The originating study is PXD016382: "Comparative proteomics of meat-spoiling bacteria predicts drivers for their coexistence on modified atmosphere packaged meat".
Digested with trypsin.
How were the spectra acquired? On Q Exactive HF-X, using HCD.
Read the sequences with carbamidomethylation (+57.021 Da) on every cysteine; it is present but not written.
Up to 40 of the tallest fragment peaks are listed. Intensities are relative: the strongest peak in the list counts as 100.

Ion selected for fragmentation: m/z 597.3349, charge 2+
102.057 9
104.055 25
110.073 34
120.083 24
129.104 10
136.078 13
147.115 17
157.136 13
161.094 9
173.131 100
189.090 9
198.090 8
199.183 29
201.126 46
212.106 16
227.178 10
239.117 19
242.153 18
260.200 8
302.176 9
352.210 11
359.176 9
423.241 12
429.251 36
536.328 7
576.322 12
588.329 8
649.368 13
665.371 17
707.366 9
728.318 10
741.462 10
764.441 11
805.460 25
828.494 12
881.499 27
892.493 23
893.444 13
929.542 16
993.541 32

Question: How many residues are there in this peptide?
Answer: 11 residues in total.

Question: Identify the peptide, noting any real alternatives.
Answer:
  SLTSGVEM(ox)LLK 99%

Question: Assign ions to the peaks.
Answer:
- E immonium, 102.057
- M immonium, 104.055
- y1-H2O, 129.104
- y1, 147.115
- internal-TS-CO, 161.094
- a2, 173.131
- internal-TS, 189.090
- internal-LL-CO, 199.183
- b2, 201.126
- internal-LL, 227.178
- y2, 260.200
- b3, 302.176
- parent-H2O(2+), 588.329
- y5, 649.368
- y7-CH4SO, 741.462
- y7, 805.460
- y8-CH4SO, 828.494
- y8, 892.493
- y9-CH4SO, 929.542
- y9, 993.541
Another precursor seems to contribute: TIHAIEVMGEMFPNAK (3+), giving b4 423.241, y4 429.251, b5 536.328, y5 576.322, b6 665.371, y6 707.366, b7 764.441